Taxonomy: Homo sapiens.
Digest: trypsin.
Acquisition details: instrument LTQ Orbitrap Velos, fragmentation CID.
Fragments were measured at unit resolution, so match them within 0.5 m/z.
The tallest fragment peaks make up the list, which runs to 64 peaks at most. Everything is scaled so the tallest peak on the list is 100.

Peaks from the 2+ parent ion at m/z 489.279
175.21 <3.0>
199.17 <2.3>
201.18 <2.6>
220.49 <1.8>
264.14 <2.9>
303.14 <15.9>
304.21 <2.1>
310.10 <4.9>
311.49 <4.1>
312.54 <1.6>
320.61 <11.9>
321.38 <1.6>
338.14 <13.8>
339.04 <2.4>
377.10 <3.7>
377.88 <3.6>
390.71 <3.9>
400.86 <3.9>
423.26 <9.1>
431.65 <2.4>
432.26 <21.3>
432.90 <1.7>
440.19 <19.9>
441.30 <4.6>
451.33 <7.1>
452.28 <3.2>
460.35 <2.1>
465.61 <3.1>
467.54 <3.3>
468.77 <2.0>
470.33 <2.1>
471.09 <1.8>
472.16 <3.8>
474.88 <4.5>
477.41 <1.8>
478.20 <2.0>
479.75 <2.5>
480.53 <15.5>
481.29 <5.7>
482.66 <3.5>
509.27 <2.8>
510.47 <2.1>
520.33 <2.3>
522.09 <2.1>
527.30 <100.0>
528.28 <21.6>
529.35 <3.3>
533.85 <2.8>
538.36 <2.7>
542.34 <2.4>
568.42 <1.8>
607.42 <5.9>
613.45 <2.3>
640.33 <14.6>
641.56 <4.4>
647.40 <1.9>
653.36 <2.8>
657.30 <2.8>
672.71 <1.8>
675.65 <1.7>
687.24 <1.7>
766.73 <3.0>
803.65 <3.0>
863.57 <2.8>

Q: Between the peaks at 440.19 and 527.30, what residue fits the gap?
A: A gap of 87.11 fits serine (S), residue mass 87.03.

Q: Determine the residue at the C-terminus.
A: Arginine [R].

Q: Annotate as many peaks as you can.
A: 175.21 is y1 +R, 303.14 is y2 +Q, 440.19 is y3 +H, 527.30 is y4 +S, 264.14 is y4 2+, 640.33 is y5 +I, 320.61 is y5 2+, 338.14 is b3 +[-17.0265]-QLL, 451.33 is b4 +I, 538.36 is b5 +S, 509.27 is y4-H2O, 520.33 is b5-H2O, 657.30 is b6-H2O, 310.10 is a3, 423.26 is a4 or y3-NH3, 480.53 is precursor-H2O 2+, 441.30 is y3 13C, 528.28 is y4 13C

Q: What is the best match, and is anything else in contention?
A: [-17.0265]-QLLISHQR - high

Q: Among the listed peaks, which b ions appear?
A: b3, b4 and b5.

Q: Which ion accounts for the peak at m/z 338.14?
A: m/z 338.14 = b3; the first 3 residues (QLL), charge 1+.

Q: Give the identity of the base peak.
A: m/z 527.30 is labelled y4, which refers to the last 4 residues (SHQR), charge 1+.

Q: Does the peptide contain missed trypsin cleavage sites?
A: Zero.